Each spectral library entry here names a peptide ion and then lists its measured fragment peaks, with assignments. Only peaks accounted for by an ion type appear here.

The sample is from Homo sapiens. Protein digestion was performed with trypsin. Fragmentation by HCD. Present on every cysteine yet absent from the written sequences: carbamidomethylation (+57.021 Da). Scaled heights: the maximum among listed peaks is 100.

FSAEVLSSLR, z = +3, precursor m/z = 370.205
120.081 = 26 (Imm-F)
158.092 = 4 (y1-NH3)
175.119 = 20 (y1)
207.113 = 5 (a2)
217.098 = 7 (b2-H2O)
235.108 = 3 (b2)
270.110 = 4 (internal-SAE-H2O)
271.176 = 4 (y2-NH3)
288.119 = 6 (internal-SAE)
288.134 = 5 (b3-H2O)
288.203 = 9 (y2)
300.155 = 7 (internal-AEV)
306.144 = 2 (b3)
375.235 = 18 (y3)
387.188 = 8 (internal-SAEV)
407.193 = 3 (a4)
417.178 = 3 (b4-H2O)
435.187 = 11 (b4)
444.255 = 4 (y4-H2O)
462.267 = 100 (y4)
506.263 = 6 (a5)
516.247 = 6 (b5-H2O)
534.256 = 8 (b5)
557.341 = 10 (y5-H2O)
575.351 = 9 (y5)
656.409 = 6 (y6-H2O)
Confidence: confident

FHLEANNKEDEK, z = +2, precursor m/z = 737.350
110.071 = 16 (Imm-H)
120.080 = 3 (Imm-F)
129.102 = 21 (y1-H2O)
130.086 = 6 (y1-NH3)
147.112 = 14 (y1)
201.086 = 4 (internal-EA)
223.155 = 3 (internal-HL-CO)
251.149 = 7 (internal-HL)
257.139 = 18 (a2)
276.155 = 15 (y2)
285.134 = 100 (b2)
391.180 = 5 (y3)
398.217 = 30 (b3)
428.212 = 3 (internal-LEAN)
520.227 = 5 (y4)
527.259 = 8 (b4)
598.295 = 4 (b5)
599.770 = 3 (b10^2+)
648.315 = 3 (y5)
663.816 = 19 (y11^2+)
728.341 = 6 (p-H2O^2+)
728.839 = 7 (p-NH3^2+)
876.403 = 8 (y7)
947.439 = 13 (y8)
1058.466 = 3 (y9-H2O)
1059.471 = 4 (y9-H2O 13C)
1076.479 = 18 (y9)
1172.535 = 5 (y10-NH3)
1189.566 = 39 (y10)
1198.542 = 9 (b10)
Confidence: confident

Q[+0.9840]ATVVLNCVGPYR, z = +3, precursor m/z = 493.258
102.056 = 100 (a1)
133.044 = 69 (Imm-C(cam))
136.076 = 27 (Imm-Y)
173.093 = 24 (a2)
175.120 = 70 (y1)
183.078 = 24 (b2-H2O)
201.088 = 45 (b2)
218.122 = 14 (y3^2+)
246.633 = 14 (y4^2+)
284.126 = 38 (b3-H2O)
338.188 = 25 (y2)
383.195 = 79 (b4-H2O)
435.236 = 43 (y3)
475.232 = 36 (y4-NH3)
482.264 = 45 (b5-H2O)
500.278 = 16 (b5)
591.329 = 75 (y5)
751.362 = 36 (y6)
865.411 = 29 (y7)
Confidence: confident

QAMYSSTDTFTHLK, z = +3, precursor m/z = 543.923
120.081 = 24 (Imm-F)
129.102 = 48 (y1-H2O)
130.086 = 16 (y1-NH3)
136.075 = 100 (Imm-Y)
147.112 = 24 (y1)
171.076 = 10 (internal-ST-H2O)
172.108 = 11 (a2)
182.092 = 16 (b2-H2O)
189.086 = 12 (internal-ST)
200.102 = 12 (b2)
223.107 = 20 (internal-YS-CO)
233.091 = 6 (internal-YS-H2O)
239.113 = 11 (internal-TH)
251.101 = 13 (internal-YS)
251.150 = 10 (internal-HL)
260.196 = 20 (y2)
313.130 = 17 (b3-H2O)
314.117 = 14 (b3-NH3)
331.140 = 9 (b3)
352.197 = 9 (internal-THL)
364.708 = 9 (y6-H2O^2+)
373.712 = 11 (y6^2+)
397.253 = 20 (y3)
472.745 = 6 (y8-H2O^2+)
476.195 = 17 (b4-H2O)
481.750 = 9 (y8^2+)
498.304 = 32 (y4)
525.265 = 11 (y9^2+)
563.226 = 6 (b5-H2O)
568.783 = 13 (y10^2+)
645.373 = 30 (y5)
746.417 = 37 (y6)
861.444 = 38 (y7)
962.485 = 25 (y8)
1049.521 = 13 (y9)
1136.558 = 14 (y10)
Confidence: confident

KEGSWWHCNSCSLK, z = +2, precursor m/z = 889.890
129.102 = 42 (y1-H2O)
130.086 = 13 (y1-NH3)
147.112 = 23 (y1)
159.091 = 14 (Imm-W)
240.132 = 11 (b2-H2O)
260.195 = 11 (y2)
347.228 = 23 (y3)
507.260 = 7 (y4)
570.269 = 10 (b5-H2O)
588.279 = 28 (b5)
708.335 = 10 (y6)
760.296 = 7 (b12^2+)
761.315 = 35 (y12^2+)
774.359 = 28 (b6)
816.837 = 27 (b13^2+)
817.328 = 12 (y13-NH3^2+)
825.844 = 36 (y13^2+)
868.363 = 42 (y7)
880.884 = 27 (p-H2O^2+)
881.379 = 100 (p-NH3^2+)
911.417 = 29 (b7)
1005.415 = 71 (y8)
1191.512 = 45 (y9)
1377.585 = 9 (y10)
Confidence: confident